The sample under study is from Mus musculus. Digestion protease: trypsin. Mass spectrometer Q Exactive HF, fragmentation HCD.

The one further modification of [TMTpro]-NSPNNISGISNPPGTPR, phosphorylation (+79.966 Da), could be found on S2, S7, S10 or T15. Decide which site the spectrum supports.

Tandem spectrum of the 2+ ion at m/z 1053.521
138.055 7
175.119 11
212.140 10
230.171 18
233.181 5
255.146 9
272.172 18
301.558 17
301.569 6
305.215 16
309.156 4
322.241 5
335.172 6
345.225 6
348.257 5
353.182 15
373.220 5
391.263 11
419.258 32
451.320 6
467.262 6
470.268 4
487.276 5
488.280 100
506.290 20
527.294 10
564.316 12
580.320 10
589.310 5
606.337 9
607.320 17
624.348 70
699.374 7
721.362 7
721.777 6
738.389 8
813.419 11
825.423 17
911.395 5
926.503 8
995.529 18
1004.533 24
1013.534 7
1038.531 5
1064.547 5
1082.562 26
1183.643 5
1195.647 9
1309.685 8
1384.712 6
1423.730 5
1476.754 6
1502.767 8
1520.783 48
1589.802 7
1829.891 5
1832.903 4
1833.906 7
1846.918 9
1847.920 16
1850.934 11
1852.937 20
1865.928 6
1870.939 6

Localized to S2: [TMTpro]-NS[Phospho]PNNISGISNPPGTPR. Agreement with y11 at 1082.562, y12 at 1195.647 and y15 at 1520.783 is found for S2 but not for S7. The ions y10 at 995.529, y11 at 1082.562 and y15 at 1520.783 fit S2 and not S10. ion(s): y6 at 624.348, y11 at 1082.562 and y15 at 1520.783 | fits: S2 | does not fit: T15.

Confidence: 0.99
Peak identities:
y1	175.12
y2-NH3	255.15
y2	272.17
cleaved tag	305.22
internal-NPP	309.16
internal-PPGT	353.18
y3	373.22
a1	391.26
b1	419.26
b2-H3PO4	488.28
y5	527.29
y6-H2O	606.34
y6-NH3	607.32
y6	624.35
b4-H3PO4	699.37
y7-NH3	721.36
y7	738.39
b5-H3PO4	813.42
y8	825.42
b5	911.40
b6-H3PO4	926.50
y10	995.53
precursor-H3PO4++	1004.53
b7-H3PO4	1013.53
y11-H2O	1064.55
y11	1082.56
b9-H3PO4	1183.64
y12	1195.65
y13	1309.69
b11-H3PO4	1384.71
y14	1423.73
y15-H2O	1502.77
y15	1520.78
y16-H3PO4	1589.80